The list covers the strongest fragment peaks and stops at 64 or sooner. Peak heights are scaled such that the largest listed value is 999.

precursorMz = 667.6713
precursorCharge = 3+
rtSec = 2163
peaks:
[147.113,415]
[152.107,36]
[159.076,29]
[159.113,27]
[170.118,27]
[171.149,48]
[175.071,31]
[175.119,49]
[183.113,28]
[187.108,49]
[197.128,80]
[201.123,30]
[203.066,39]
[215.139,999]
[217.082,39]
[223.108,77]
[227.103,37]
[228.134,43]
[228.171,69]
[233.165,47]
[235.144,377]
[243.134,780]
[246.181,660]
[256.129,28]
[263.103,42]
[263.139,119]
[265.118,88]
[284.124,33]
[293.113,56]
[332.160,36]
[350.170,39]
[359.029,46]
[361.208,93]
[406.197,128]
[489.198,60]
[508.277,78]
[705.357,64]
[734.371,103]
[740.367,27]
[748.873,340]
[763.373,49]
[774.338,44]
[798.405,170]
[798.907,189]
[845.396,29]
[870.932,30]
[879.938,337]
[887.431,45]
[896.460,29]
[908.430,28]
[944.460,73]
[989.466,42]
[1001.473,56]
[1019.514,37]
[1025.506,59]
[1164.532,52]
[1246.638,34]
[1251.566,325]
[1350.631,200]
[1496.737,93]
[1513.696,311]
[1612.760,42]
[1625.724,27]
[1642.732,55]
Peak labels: 147.11 (y1 +K), 246.18 (y2 +V), 361.21 (y3 +D), 508.28 (y4 +F), 734.37 (y6 +PE), 1019.51 (y8 +RE), 1246.64 (y10 +NL), 705.36 (y11 2+ +Y), 1496.74 (y12 +S), 748.87 (y12 2+), 798.41 (y13 2+ +V), 879.94 (y14 2+ +Y), 944.46 (y15 2+ +E), 243.13 (b2 +LE), 406.20 (b3 +Y), 228.17 (y2-H2O), 845.40 (y7-H2O), 870.93 (y14-H2O 2+), 215.14 (a2), 159.11 (int. VS-CO), 187.11 (int. VS), 227.10 (int. EP), 228.13 (int. NL), 235.14 (int. YV-CO), 263.10 (int. FD), 263.14 (int. YV), 265.12 (int. EY-CO), 293.11 (int. EY), 332.16 (int. YVS-H2O), 350.17 (int. YVS), 489.20 (int. PEFD), 798.91 (y13 2+ 13C)
Rank 1: LEYVSYNLREPEFDVK (0.99)
Modified residues: none | Elemental formula: C92H137N21O29 | Calculated mass: 1999.9891 Da | Precursor mass error: +1.5 ppm | Explained intensity: 73% | Bond coverage: 12 of 15 | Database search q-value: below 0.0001 | Species: Aliivibrio salmonicida | Precursor neutral mass: 1999.992 Da

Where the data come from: This one is from Aliivibrio salmonicida LFI1238. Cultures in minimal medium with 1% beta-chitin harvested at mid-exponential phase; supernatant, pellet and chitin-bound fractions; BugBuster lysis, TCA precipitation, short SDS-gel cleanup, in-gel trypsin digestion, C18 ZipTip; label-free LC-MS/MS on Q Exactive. Sample conditions: strain: LFI1238; medium: minimal medium with 1% beta-chitin as sole carbon source; time: mid-exponential phase. Digested with trypsin. These are HCD spectra acquired on Q Exactive.